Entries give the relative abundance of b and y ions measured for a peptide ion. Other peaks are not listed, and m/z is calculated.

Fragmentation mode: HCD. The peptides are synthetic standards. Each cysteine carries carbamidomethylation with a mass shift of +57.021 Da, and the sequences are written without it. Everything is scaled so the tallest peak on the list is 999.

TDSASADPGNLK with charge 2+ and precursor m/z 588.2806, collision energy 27
147.113: 27 [y1]
217.082: 445 [b2]
260.197: 28 [y2]
304.114: 213 [b3]
322.174: 3 [y6^2]
374.240: 12 [y3]
375.151: 67 [b4]
401.209: 26 [y8^2]
431.261: 19 [y4]
436.727: 10 [y9^2]
462.183: 38 [b5]
480.243: 20 [y10^2]
528.314: 999 [y5]
533.220: 16 [b6]
537.757: 3 [y11^2]
643.341: 216 [y6]
648.247: 47 [b7]
714.378: 254 [y7]
801.410: 689 [y8]
872.447: 217 [y9]
916.364: 6 [b10]
959.479: 431 [y10]
1029.448: 12 [b11]
1074.506: 35 [y11]

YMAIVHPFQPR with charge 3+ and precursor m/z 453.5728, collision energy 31
175.119: 46 [y1]
272.172: 57 [y2]
295.111: 71 [b2]
322.679: 102 [y5^2]
366.148: 10 [b3]
391.209: 249 [y6^2]
400.230: 29 [y3]
440.743: 57 [y7^2]
497.285: 56 [y8^2]
532.804: 281 [y9^2]
547.299: 81 [y4]
598.324: 116 [y10^2]
644.352: 999 [y5]
781.410: 271 [y6]
880.479: 115 [y7]
1064.600: 9 [y9]

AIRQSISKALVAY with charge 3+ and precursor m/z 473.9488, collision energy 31
182.081: 999 [y1]
185.128: 86 [b2]
253.118: 221 [y2]
278.664: 8 [b5^2]
335.206: 4 [b6^2]
341.230: 50 [b3]
442.769: 45 [b8^2]
469.288: 257 [b4]
478.288: 230 [b9^2]
534.830: 170 [b10^2]
584.364: 60 [b11^2]
618.359: 9 [y11^2]
619.883: 34 [b12^2]
669.404: 204 [b6]
751.435: 42 [y7]
756.436: 118 [b7]
884.531: 51 [b8]
955.568: 54 [b9]
1068.652: 6 [b10]

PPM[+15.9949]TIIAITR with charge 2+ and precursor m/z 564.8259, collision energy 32
175.119: 120 [y1]
195.113: 49 [b2]
276.167: 41 [y2]
342.148: 38 [b3]
389.251: 55 [y3]
443.196: 20 [b4]
460.288: 206 [y4]
467.773: 19 [y8^2]
516.299: 999 [y9^2]
573.372: 343 [y5]
669.364: 29 [b6]
686.456: 218 [y6]
740.401: 50 [b7]
787.504: 441 [y7]
853.485: 25 [b8]
934.539: 122 [y8]
954.533: 6 [b9]
1031.592: 91 [y9]

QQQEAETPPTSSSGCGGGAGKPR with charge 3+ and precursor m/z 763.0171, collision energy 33
175.119: 20 [y1]
257.124: 76 [b2]
272.172: 96 [y2]
350.198: 11 [y8^2]
385.183: 25 [b3]
457.288: 32 [y4]
458.725: 19 [y10^2]
502.241: 31 [y11^2]
514.226: 11 [b4]
528.325: 12 [y5]
545.757: 19 [y12^2]
585.347: 18 [y6]
589.273: 34 [y13^2]
639.796: 16 [y14^2]
642.368: 25 [y7]
688.323: 127 [y15^2]
699.390: 80 [y8]
714.305: 18 [b6]
736.849: 999 [y16^2]
787.373: 125 [y17^2]
815.353: 25 [b7]
851.894: 36 [y18^2]
859.420: 44 [y9]
887.413: 55 [y19^2]
916.442: 94 [y10]
951.934: 33 [y20^2]
1003.474: 62 [y11]
1008.440: 18 [b21^2]
1015.963: 13 [y21^2]
1090.506: 66 [y12]
1177.538: 47 [y13]
1278.586: 39 [y14]
1375.638: 94 [y15]
1472.691: 65 [y16]

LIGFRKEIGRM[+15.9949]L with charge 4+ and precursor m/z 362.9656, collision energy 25
132.102: 10 [y1]
227.175: 29 [b2]
303.176: 11 [y5^2]
389.222: 24 [y9^3]
408.229: 999 [y10^3]
422.756: 29 [b7^2]
431.265: 12 [b4]
435.238: 13 [y3]
439.920: 38 [b11^3]
445.924: 845 [y11^3]
492.260: 161 [y4]
509.795: 20 [y8^2]
583.329: 107 [y9^2]
605.344: 64 [y5]
611.840: 862 [y10^2]
734.387: 13 [y6]

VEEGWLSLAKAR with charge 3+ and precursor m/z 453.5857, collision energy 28
175.119: 51 [y1]
223.148: 14 [y4^2]
229.118: 488 [b2]
246.156: 87 [y2]
279.690: 36 [y5^2]
323.206: 142 [y6^2]
358.161: 21 [b3]
374.251: 125 [y3]
379.748: 220 [y7^2]
415.182: 5 [b4]
445.288: 309 [y4]
472.787: 148 [y8^2]
501.298: 493 [y9^2]
558.372: 264 [y5]
565.819: 999 [y10^2]
601.262: 13 [b5]
630.341: 599 [y11^2]
645.404: 912 [y6]
714.346: 5 [b6]
758.488: 527 [y7]
944.568: 38 [y8]
1001.589: 86 [y9]

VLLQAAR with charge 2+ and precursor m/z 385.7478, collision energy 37
175.119: 460 [y1]
213.160: 248 [b2]
223.130: 7 [y4^2]
246.156: 77 [y2]
279.672: 6 [y5^2]
317.193: 292 [y3]
445.252: 536 [y4]
558.336: 999 [y5]
671.420: 255 [y6]

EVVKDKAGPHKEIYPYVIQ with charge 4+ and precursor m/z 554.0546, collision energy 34
147.076: 999 [y1]
229.118: 143 [b2]
260.160: 177 [y2]
328.187: 28 [b3]
456.282: 5 [b4]
522.292: 11 [y4]
531.291: 12 [b10^2]
532.291: 23 [b14^3]
548.303: 5 [y14^3]
564.642: 105 [b15^3]
571.309: 46 [b5]
595.338: 21 [b11^2]
618.996: 69 [b16^3]
652.019: 20 [b17^3]
659.859: 22 [b12^2]
695.389: 7 [y18^3]
699.404: 17 [b6]
716.401: 51 [b13^2]
770.441: 15 [b7]
797.933: 132 [b14^2]
827.462: 13 [b8]
846.459: 29 [b15^2]
879.465: 11 [y15^2]
927.991: 94 [b16^2]
977.525: 42 [b17^2]
1061.574: 14 [b10]
1189.669: 5 [b11]
1431.795: 10 [b13]
1594.859: 10 [b14]

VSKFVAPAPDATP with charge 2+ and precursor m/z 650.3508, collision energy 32
116.071: 999 [y1]
187.108: 41 [b2]
217.118: 269 [y2]
315.203: 64 [b3]
365.218: 13 [b7^2]
400.737: 17 [b8^2]
462.271: 174 [b4]
500.235: 96 [y5]
506.777: 78 [b10^2]
561.340: 196 [b5]
571.272: 17 [y6]
632.377: 286 [b6]
668.325: 92 [y7]
729.429: 71 [b7]
739.362: 93 [y8]
800.466: 401 [b8]
1012.546: 88 [b10]
1083.583: 151 [b11]
1184.631: 169 [b12]

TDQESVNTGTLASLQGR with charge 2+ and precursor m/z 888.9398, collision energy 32
175.119: 58 [y1]
217.082: 128 [b2]
232.140: 150 [y2]
345.140: 276 [b3]
360.199: 138 [y3]
473.283: 104 [y4]
474.183: 135 [b4]
560.315: 300 [y5]
561.215: 60 [b5]
631.352: 299 [y6]
660.284: 39 [b6]
744.436: 185 [y7]
774.326: 11 [b7]
845.484: 150 [y8]
875.374: 10 [b8]
902.505: 514 [y9]
1003.553: 416 [y10]
1117.596: 999 [y11]
1216.664: 292 [y12]
1303.696: 440 [y13]
1432.739: 148 [y14]